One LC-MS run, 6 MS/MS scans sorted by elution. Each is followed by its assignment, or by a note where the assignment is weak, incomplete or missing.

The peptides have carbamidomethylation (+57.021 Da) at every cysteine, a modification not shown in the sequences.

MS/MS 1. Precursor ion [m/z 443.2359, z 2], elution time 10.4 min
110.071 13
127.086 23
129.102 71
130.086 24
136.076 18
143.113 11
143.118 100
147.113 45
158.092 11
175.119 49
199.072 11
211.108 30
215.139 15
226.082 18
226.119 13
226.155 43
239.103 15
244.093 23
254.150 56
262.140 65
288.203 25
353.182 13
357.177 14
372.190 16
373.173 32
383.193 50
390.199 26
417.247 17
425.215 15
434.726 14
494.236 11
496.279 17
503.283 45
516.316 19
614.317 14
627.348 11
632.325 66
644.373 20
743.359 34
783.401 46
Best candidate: [Delta:H(2)C(2)]-VQELQDK [probable]
Fragment annotation: {"y(1)-H2O": 129.102, "y(5)": 632.325, "y(2)": 262.140, "b(2)": 254.150, "b(3)": 383.193, "y(4)": 503.283, "y(1)": 147.113, "a(2)": 226.155, "y(6)-NH3": 743.359, "y(3)-NH3": 373.173, "y(3)": 390.199, "y(1)-NH3": 130.086, "internal-QD": 244.093, "b(4)": 496.279, "y(3)-H2O": 372.190, "y(5)-H2O": 614.317, "internal-LQD": 357.177, "p-NH3++": 434.726}

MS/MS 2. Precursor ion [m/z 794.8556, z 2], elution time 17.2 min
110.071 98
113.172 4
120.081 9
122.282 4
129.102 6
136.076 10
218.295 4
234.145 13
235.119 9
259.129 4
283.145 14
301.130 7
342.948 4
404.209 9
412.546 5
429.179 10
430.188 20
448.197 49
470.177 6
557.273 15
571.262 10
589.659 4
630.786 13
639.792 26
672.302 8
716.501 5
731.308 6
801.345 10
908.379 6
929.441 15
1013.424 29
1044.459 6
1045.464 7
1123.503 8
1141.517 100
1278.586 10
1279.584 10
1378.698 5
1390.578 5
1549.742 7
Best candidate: FYHPDKEDGMLSK and a sodium ion in place of a proton (+21.982 Da), position not fixed by the fragments [probable]
Fragment annotation: {"y(10)": 1141.517, "imm(H)": 110.071, "b(3)": 448.197, "y(11)++": 639.792, "b(3)-H2O": 430.188, "y(8)": 929.441, "a(2)": 283.145, "y(2)": 234.145, "y(11)-H2O++": 630.786, "imm(Y)": 136.076, "y(11) iso1": 1279.584, "y(10)++": 571.262, "y(7)": 801.345, "y(11)": 1278.586, "internal-HP": 235.119, "imm(F)": 120.081, "y(10)-H2O": 1123.503, "y(6)": 672.302, "internal-YH": 301.130, "y(9) iso1": 1045.464, "y(9)": 1044.459, "y(1)-H2O": 129.102}

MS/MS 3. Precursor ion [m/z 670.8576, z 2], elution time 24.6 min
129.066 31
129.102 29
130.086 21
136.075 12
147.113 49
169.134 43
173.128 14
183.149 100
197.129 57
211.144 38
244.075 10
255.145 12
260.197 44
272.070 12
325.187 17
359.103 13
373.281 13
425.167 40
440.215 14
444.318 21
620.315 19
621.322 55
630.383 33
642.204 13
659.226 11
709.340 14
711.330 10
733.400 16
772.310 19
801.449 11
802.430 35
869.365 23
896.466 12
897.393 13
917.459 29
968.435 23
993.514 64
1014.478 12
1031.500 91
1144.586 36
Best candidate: VPINDGN[Deamidated]GEAILK [secure]
Fragment annotation: {"internal-PI-CO": 183.149, "y(10)": 1031.500, "b(2)": 197.129, "y(12)++": 621.322, "y(1)": 147.113, "y(2)": 260.197, "a(2)": 169.134, "internal-PI": 211.144, "y(11)": 1144.586, "y(8)": 802.430, "y(6)": 630.383, "y(1)-H2O": 129.102, "y(9)": 917.459, "b(10)": 968.435, "y(1)-NH3": 130.086, "y(4)": 444.318, "internal-PIN": 325.187, "internal-PIND": 440.215, "y(3)": 373.281, "b(9)": 897.393, "y(10)-NH3": 1014.478, "b(7)": 711.330}

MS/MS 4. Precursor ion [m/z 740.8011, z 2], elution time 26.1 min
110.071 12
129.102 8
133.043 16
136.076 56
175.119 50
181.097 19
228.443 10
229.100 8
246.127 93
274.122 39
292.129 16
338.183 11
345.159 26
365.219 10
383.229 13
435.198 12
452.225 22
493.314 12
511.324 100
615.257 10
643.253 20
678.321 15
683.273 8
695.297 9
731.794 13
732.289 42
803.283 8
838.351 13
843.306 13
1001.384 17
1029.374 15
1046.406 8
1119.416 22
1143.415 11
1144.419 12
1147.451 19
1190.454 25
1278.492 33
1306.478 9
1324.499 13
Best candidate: CLAFECPENYR + a sodium ion in place of a proton (+21.982 Da) (site open) [probable]
Fragment annotation: {"a(2)": 246.127, "imm(Y)": 136.076, "y(1)": 175.119, "p-NH3++": 732.289, "b(2)": 274.122, "a(10)": 1278.492, "b(3)": 345.159, "y(9)-NH3": 1190.454, "y(8)-NH3": 1119.416, "y(3)": 452.225, "b(5)": 643.253, "a(8)": 1001.384, "a(1)": 133.043, "y(5)": 678.321, "b(8)": 1029.374, "y(6)": 838.351, "p-H2O++": 731.794, "b(9) iso1": 1144.419, "y(3)-NH3": 435.198, "y(2)": 338.183, "b(9)": 1143.415, "a(5)": 615.257, "b(10)": 1306.478, "b(6)": 803.283}

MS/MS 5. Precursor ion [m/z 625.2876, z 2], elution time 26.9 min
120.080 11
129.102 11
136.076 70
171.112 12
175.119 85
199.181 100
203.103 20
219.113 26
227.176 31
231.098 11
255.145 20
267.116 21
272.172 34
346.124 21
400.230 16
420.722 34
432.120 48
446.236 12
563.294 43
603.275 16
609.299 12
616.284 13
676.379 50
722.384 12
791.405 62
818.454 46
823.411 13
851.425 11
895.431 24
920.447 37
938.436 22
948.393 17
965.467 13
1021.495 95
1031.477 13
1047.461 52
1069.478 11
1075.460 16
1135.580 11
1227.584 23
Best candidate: no reliable match

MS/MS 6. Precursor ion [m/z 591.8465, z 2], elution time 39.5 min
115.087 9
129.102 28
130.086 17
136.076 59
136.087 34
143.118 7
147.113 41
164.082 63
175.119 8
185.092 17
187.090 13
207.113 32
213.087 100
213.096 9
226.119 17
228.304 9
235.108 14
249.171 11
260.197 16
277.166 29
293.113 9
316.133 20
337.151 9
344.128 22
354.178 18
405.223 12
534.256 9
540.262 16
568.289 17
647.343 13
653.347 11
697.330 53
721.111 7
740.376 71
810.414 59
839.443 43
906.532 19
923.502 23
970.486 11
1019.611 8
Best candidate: [Delta:H(2)C(2)]-HLGAYELLLK [probable]
Fragment annotation: {"b(1)": 164.082, "b(7)": 810.414, "imm(Y)": 136.076, "b(6)": 697.330, "y(1)": 147.113, "a(1)": 136.087, "internal-AY-CO": 207.113, "b(2)": 277.166, "y(1)-H2O": 129.102, "b(8)": 923.502, "y(8)": 906.532, "b(5)": 568.289, "y(1)-NH3": 130.086, "y(2)": 260.197, "internal-AY": 235.108, "b(4)": 405.223, "a(2)": 249.171, "internal-YE": 293.113, "y(9)": 1019.611}

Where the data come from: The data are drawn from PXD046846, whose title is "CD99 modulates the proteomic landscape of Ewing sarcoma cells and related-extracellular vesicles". Source species: Homo sapiens. Recorded for this sample: strain: TC-71; material: extracellular vesicles from cell culture medium; health: Ewing sarcoma; medium: IMDM with 10% vesicle-depleted fetal bovine serum; time: 24 h conditioning; extract: RIPA lysate, tryptic digest. The peptides come from proteins digested with trypsin. Note that the instrument was Q Exactive.